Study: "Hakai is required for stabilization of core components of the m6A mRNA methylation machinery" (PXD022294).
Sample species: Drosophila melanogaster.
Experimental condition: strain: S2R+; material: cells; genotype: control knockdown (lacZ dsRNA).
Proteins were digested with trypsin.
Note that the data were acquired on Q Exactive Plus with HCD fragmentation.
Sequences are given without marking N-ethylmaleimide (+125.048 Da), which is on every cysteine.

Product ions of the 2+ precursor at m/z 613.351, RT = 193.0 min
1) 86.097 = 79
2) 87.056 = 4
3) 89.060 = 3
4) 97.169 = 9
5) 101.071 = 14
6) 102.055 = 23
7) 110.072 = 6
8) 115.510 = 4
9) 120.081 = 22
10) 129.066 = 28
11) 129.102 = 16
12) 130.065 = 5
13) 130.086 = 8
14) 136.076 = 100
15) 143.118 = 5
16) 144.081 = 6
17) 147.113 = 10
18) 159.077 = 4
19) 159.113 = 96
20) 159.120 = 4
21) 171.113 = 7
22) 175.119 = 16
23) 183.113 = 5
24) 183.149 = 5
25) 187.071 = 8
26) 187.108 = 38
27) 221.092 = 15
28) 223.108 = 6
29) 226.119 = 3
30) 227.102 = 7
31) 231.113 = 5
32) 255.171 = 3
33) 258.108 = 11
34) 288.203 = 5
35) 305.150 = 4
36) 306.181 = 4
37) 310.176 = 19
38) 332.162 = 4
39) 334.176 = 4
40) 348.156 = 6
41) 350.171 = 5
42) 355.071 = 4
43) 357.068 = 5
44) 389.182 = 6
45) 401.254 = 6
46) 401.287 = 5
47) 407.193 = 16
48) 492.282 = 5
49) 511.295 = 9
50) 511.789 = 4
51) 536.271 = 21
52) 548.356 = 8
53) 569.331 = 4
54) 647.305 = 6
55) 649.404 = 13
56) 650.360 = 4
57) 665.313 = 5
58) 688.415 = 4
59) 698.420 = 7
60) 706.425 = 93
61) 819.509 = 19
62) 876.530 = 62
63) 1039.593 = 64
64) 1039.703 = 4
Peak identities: y1 +R = 175.119; y2 +L = 288.203; y3 +L = 401.287; y4 +F = 548.356; y5 +T = 649.404; y6 +G = 706.425; y7 +I = 819.509; y8 +G = 876.530; y9 +Y = 1039.593; b2 +SV = 187.108; b3 +Y = 350.171; b4 +G = 407.193; y6-H2O = 688.415; y7-H2O²⁺ = 401.254; y9-H2O²⁺ = 511.295; y9-NH3²⁺ = 511.789; b3-H2O = 332.162; b4-H2O = 389.182; a2 = 159.113; int GI-CO = 143.118; int GT = 159.077; int GI = 171.113; int YG = 221.092; int YGI = 334.176; L/I immonium = 86.097; F immonium = 120.081; Y immonium = 136.076
Proposed sequence: SVYGIGTFLLR (secure)
Calculated monoisotopic mass: 1224.6867 Da
Backbone bonds with an ion: 9 of 10
Neutral mass: 1224.687 Da
Order not fixed by the main ion series: S1-V2